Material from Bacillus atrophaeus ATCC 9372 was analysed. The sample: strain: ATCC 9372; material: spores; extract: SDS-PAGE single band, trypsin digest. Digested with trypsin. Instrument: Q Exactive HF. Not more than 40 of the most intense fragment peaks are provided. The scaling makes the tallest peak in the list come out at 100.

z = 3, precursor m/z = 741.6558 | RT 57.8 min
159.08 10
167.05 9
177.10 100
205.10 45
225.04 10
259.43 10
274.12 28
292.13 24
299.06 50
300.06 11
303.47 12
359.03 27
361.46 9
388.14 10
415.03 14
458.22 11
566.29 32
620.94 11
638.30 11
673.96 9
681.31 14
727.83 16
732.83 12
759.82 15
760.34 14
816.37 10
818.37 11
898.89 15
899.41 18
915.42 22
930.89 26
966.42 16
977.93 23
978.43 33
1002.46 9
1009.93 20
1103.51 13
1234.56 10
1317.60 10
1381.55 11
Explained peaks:
- 566.29: y5
- 681.31: y6
- 818.37: y7
- 915.42: y8
- 458.22: y8(2+)
- 1002.46: y9
- 1103.51: y10
- 1234.56: y11
- 759.82: y13(2+)
- 816.37: y14(2+)
- 930.89: y17(2+)
- 966.42: y18(2+)
- 1009.93: y19(2+)
- 205.10: b2
- 292.13: b3
- 727.83: y13-CH4SO(2+)
- 977.93: y19-CH4SO(2+)
- 274.12: b3-H2O
- 177.10: a2
- 159.08: SA internal
- 388.14: DSGQ internal
- 978.43: y19-CH4SO(2+) iso1
Sequences that fit:
  GFSAGGDIHM[Oxidation]MTSPHDSGQFK 85%
  GFSAGGDIHMM[Oxidation]TSPHDSGQFK 10%
The fragments leave the site open.
Mods: oxidation on M10
Formula: C94H139N27O32S2
Monoisotopic mass: 2221.9521 Da
Error: -2.9 ppm
Backbone bonds with an ion: 12 of 20
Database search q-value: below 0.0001
Protein: Enoyl-CoA hydratase (BATR1942_02560, A0ABM5LUZ2)
Residues: 57-77
Species: Bacillus atrophaeus
Order not fixed by the main ion series: G1-F2, G5-D7, H9-M10, S17-K21